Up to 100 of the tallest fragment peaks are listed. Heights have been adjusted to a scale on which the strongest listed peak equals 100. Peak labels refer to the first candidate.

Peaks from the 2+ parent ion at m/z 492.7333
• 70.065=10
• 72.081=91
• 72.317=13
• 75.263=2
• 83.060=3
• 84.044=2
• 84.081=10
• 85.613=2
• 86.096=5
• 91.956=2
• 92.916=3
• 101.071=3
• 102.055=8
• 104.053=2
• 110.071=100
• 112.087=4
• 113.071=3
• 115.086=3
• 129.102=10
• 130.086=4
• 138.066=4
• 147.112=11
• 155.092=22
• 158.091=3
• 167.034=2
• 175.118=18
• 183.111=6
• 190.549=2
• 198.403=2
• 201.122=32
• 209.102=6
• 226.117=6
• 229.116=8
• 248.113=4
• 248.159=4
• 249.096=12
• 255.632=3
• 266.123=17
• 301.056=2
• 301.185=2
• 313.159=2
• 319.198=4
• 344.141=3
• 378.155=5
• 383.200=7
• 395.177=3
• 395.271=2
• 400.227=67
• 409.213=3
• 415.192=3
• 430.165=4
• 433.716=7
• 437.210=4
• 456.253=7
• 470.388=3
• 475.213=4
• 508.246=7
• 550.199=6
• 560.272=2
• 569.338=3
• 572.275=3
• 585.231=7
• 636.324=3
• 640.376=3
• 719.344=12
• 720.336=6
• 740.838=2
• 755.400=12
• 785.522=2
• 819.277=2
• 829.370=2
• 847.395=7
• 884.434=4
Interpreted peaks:
110.071	imm H
400.227	y3
175.118	y1
266.123	b2
719.344	y6
249.096	b2-NH3
70.065	imm P
847.395	y7
383.200	y3-NH3
585.231	b5
226.117	internal PQ
112.087	imm R-NH3
248.113	b2-H2O
101.071	imm Q
395.177	b3-H2O
158.091	y1-NH3
572.275	y5
84.044	imm Q-NH3
Likeliest peptide: HQFGDPQR
ID confidence: secure, 99%
Formula: C42H61N15O13; Explained intensity: 43%; Cleavages seen: 5 of 7; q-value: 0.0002; From protein: Lipoprotein SmpA/OmlA domain-containing protein (NITMOv2_4715, A0A0K2GJQ8); Organism: Nitrospira moscoviensis; Measured neutral mass: 983.452 Da
Looks chimeric with: VEDALHATK [z=2] - y1 147.112, b2 229.116, y2 248.159, y3 319.198, b3 344.141, y4 456.253, y5 569.338, y6 640.376, y7 755.400

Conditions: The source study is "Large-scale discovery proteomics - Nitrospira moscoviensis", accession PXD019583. Sample organism: Nitrospira moscoviensis. Proteins were subjected to digestion with trypsin. Instrument of acquisition: Q Exactive.